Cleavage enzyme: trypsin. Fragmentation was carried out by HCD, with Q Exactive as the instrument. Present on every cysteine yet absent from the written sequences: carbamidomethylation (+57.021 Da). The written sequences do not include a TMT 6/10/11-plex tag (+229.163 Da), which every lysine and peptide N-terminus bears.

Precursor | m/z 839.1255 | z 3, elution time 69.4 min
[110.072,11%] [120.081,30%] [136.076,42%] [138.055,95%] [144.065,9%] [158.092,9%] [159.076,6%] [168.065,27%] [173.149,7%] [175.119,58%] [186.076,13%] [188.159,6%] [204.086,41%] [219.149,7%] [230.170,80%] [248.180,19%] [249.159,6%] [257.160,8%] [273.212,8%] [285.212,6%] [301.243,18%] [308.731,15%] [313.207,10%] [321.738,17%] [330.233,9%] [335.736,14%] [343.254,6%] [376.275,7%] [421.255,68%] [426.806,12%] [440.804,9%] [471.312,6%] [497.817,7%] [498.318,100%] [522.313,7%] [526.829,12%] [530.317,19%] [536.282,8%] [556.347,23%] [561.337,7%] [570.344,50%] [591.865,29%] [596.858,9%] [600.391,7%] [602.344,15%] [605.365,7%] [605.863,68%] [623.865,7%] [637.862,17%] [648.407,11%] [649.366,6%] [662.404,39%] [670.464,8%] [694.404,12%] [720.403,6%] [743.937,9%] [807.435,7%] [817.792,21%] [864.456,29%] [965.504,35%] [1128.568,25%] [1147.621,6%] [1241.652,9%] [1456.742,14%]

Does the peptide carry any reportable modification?
Yes, namely oxidation on M1.

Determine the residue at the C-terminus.
R (arginine).

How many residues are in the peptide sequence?
The peptide has 19 residues.

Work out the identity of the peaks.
{"y1": 175.119, "y3": 421.255, "y4": 536.282, "y5": 649.366, "y6": 720.403, "y7": 807.435, "y8": 864.456, "y9": 965.504, "y10": 1128.568, "y11": 1241.652, "y14": 1456.742, "b5²⁺": 530.317, "b7²⁺": 602.344, "b8²⁺": 637.862, "b9²⁺": 694.404, "y1-NH3": 158.092, "y2-NH3": 257.160, "b2-CH4SO": 670.464, "parent-CH4SO³⁺": 817.792, "imm F": 120.081, "imm Y": 136.076, "whole tag": 230.170}

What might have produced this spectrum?
M(ox)KPLDGSALYTGSALDFVR
Estimated confidence: near certain